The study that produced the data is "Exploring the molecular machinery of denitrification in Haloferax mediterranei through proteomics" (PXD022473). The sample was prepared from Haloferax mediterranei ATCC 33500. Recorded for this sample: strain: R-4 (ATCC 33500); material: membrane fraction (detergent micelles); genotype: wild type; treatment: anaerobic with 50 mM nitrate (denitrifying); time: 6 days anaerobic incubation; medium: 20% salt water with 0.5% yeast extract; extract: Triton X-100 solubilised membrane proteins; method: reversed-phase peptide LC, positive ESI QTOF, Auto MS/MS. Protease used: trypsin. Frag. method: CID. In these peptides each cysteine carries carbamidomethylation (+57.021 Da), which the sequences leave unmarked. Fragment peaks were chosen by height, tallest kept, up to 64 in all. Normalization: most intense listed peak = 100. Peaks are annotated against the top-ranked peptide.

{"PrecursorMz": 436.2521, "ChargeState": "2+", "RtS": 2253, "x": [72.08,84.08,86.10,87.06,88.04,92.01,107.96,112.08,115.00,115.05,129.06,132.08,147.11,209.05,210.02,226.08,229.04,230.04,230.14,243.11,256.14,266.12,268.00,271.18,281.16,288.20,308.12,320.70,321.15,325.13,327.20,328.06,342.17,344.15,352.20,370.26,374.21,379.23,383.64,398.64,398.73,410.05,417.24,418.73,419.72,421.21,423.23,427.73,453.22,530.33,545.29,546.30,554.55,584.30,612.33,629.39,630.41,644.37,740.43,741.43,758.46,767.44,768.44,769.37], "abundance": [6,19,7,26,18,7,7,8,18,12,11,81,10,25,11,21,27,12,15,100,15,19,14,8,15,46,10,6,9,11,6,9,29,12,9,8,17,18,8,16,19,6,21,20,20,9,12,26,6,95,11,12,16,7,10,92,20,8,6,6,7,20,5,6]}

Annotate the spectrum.
288.20: y2 | 417.24: y3 | 530.33: y4 | 629.39: y5 | 379.23: y6^2+ | 243.11: b2 | 342.17: b3 | 584.30: b5 | 271.18: y2-17 | 740.43: y6-17 | 226.08: b2-17 | 87.06: a1 | 72.08: V immonium | 86.10: L/I immonium

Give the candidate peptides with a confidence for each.
NQVLEIR, 0.98

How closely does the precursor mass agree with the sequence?
The error is -3.1 ppm relative to the theoretical m/z of 436.2534.